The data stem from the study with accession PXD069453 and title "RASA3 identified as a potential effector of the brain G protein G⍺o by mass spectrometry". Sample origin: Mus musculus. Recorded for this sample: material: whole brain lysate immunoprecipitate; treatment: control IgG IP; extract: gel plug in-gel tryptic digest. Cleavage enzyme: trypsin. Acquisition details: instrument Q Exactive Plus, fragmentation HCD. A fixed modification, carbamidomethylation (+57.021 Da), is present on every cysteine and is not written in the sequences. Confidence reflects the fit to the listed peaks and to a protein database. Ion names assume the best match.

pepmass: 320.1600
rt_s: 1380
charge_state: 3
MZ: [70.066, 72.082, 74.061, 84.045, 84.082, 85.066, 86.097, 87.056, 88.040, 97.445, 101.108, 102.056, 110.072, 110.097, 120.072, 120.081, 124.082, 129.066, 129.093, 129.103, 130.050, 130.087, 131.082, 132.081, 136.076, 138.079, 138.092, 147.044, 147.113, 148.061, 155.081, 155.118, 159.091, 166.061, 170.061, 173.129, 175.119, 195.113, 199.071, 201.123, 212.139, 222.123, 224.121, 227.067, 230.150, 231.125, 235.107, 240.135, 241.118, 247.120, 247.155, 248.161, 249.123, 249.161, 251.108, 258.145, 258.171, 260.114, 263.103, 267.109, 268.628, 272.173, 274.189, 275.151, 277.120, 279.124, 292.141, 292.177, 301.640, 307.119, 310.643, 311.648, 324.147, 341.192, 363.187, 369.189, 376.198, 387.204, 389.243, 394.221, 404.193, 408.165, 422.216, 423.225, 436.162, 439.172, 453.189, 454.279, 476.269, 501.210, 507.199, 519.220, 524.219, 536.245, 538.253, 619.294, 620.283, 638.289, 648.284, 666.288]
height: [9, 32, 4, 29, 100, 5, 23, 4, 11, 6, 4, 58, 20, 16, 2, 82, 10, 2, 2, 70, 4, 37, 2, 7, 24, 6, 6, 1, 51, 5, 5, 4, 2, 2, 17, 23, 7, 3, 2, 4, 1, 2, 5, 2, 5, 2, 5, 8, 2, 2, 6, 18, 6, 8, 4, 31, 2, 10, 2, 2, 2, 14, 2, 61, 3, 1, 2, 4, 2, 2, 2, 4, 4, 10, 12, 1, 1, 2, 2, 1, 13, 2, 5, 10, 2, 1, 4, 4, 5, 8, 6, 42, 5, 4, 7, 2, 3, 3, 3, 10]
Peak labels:
147.113: y1
74.061: y1++
423.225: y3
538.253: y4
155.118: b1
292.177: b2
536.245: b4
268.628: b4++
129.103: y1-H2O
130.087: y1-NH3
258.145: y2-H2O
275.151: b2-NH3
138.079: b2-NH3++
404.193: b3-NH3
519.220: b4-NH3
260.114: b4-NH3++
666.288: b5-NH3
84.045: immonium E-H2O
84.082: immonium K-NH3
88.040: immonium D
101.108: immonium K
102.056: immonium E
110.072: immonium H
120.081: immonium F
Possible identities:
1. (+26.02)-KHEDFEK [probable]
PTMs: an acetaldehyde adduct on the N-terminus | Monoisotopic mass: 957.4556 Da | Intensity explained: 61% | Cleavages seen: 5 of 6 | Precursor neutral mass: 957.458 Da